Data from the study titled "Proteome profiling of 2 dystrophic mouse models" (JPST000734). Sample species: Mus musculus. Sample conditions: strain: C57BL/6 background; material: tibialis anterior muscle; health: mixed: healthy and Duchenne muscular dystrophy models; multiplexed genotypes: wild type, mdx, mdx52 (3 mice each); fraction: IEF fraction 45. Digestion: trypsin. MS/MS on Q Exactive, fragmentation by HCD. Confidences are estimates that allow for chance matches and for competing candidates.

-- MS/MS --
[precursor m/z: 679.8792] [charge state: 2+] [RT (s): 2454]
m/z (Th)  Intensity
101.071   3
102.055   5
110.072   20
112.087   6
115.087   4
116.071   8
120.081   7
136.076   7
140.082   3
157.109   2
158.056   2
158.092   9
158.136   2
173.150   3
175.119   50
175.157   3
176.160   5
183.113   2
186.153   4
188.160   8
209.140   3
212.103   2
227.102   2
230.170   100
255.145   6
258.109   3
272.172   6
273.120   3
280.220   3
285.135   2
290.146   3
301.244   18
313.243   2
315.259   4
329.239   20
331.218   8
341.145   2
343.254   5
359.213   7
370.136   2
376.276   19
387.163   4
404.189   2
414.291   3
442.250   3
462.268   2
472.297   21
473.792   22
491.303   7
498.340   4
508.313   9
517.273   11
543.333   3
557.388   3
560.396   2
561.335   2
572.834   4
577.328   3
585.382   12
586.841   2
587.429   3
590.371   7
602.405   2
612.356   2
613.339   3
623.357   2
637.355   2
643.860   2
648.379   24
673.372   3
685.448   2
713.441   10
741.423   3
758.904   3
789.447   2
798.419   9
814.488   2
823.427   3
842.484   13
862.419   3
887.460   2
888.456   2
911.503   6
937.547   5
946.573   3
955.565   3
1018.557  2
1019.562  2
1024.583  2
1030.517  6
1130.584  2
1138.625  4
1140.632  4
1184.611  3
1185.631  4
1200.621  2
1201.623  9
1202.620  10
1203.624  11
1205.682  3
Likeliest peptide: [+229.1629]-VE[+14.0157]LQELNDR (0.90)
Modifications: a TMT 6/10/11-plex tag on the N-terminus and methylation on E2
Precursor error: +2.5 ppm
Share of listed intensity explained: 46%
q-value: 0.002
Neutral mass: 1357.744 Da
Matched peaks:
y1 175.12
y2 290.15
y3 404.19
y4 517.27
y7 887.46
y8 1030.52
b1 329.24
b2 472.30
b3 585.38
b4 713.44
b5 842.48
b6 955.57
y1-H2O 157.11
y1-NH3 158.09
y2-NH3 273.12
y3-NH3 387.16
a1 301.24
a3 557.39
a4 685.45
a5 814.49
imm. Q 101.07
imm. E 102.06
imm. R-NH3 112.09
tag ion 230.17
y7 isotope 888.46